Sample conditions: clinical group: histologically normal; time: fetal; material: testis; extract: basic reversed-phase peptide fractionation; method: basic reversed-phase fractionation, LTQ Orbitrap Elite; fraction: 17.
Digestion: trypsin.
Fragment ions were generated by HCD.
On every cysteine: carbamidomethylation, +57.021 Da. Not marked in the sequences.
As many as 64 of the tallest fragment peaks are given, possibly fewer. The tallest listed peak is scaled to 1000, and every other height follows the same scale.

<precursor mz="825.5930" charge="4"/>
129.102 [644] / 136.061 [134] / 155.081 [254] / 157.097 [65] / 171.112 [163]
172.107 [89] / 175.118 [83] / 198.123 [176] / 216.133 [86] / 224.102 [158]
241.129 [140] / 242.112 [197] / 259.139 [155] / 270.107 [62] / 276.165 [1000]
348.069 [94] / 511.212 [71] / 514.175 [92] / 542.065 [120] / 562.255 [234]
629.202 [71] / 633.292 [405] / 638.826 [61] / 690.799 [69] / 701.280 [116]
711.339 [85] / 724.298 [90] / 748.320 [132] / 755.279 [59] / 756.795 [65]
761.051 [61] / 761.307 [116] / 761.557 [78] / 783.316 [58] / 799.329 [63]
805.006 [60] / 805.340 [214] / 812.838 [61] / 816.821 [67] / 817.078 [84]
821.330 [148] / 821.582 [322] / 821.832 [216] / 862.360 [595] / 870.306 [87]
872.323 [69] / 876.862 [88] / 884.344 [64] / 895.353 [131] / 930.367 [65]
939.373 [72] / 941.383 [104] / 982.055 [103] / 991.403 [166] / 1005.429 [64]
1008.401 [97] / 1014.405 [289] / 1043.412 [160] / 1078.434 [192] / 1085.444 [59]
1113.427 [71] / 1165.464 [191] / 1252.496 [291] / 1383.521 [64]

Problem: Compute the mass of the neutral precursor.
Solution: It is 3298.343 Da, since (m/z − 1.00728) × 4 gives that value.

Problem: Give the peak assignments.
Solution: 155.081 internal PG, 172.107 b1, 175.118 y1, 198.123 internal KS-18, 216.133 internal KS, 241.129 b2-18, 242.112 b2-17, 259.139 b2, 270.107 internal PGD, 276.165 y2, 511.212 b5-17, 514.175 internal PGDED, 562.255 y5, 629.202 internal PGDEDD, 633.292 y6, 690.799 y14^2, 701.280 b12-17^2, 748.320 y7, 755.279 b7-17, 761.051 y28^4, 761.307 y28^4 M+1, 761.557 y28^4 M+2, 805.006 y22^3, 805.340 y8, 821.330 parent-17^4, 821.582 parent-17^4 M+1, 821.832 parent-17^4 M+2, 862.360 y9, 870.306 b8-17, 876.862 y17^2, 941.383 y18^2, 982.055 y27^3, 991.403 y10, 1005.429 y19^2, 1014.405 y28^3, 1043.412 y29^3, 1078.434 y11, 1085.444 y20^2, 1113.427 b10-17, 1165.464 y12, 1252.496 y13

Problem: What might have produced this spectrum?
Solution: (carb)-KSPGDEDDKDCKEEENKSSSEGGDAGNDTR (0.99)